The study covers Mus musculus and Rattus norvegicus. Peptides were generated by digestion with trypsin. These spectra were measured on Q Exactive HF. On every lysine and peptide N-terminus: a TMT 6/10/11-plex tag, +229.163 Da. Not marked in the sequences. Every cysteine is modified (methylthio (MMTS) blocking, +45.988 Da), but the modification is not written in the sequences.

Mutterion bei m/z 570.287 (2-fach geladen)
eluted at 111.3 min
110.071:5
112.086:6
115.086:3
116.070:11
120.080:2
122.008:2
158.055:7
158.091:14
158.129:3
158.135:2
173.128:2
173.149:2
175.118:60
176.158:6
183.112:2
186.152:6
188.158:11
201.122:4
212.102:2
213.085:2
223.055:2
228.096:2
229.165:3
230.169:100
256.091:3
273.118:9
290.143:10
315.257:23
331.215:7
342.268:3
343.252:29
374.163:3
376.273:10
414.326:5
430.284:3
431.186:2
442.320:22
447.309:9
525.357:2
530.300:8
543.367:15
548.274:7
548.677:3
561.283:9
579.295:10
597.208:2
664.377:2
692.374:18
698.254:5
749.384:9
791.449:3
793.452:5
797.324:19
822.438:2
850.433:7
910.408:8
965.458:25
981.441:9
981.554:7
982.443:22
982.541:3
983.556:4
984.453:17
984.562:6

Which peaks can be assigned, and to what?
{"175.118": "y1", "290.143": "y2", "597.208": "y5", "698.254": "y6", "797.324": "y7", "343.252": "b1", "442.320": "b2", "543.367": "b3", "749.384": "b5", "850.433": "b6", "965.458": "b7", "158.091": "y1-NH3", "273.118": "y2-NH3", "374.163": "y3-NH3", "431.186": "y4-NH3", "525.357": "b3-H2O", "315.257": "a1", "414.326": "a2", "822.438": "a6", "561.283": "p-H2O++", "173.128": "VT-CO internal", "183.112": "VT-H2O internal", "201.122": "VT internal", "112.086": "immonium R-NH3", "230.169": "cleaved tag"}

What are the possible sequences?
IVTCGTDR
Est. probability: 99%

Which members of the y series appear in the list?
y1, y2, y5, y6 and y7.

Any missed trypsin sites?
None were missed.

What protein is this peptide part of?
Actin-related protein 2/3 complex subunit 1B (Arpc1b, Q9WV32, Mus musculus), residues 67 to 74; number of other genes with the same peptide: 1.

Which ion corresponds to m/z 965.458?
m/z 965.458 corresponds to b7, i.e. the first 7 residues (IVTCGTD), charge 1+.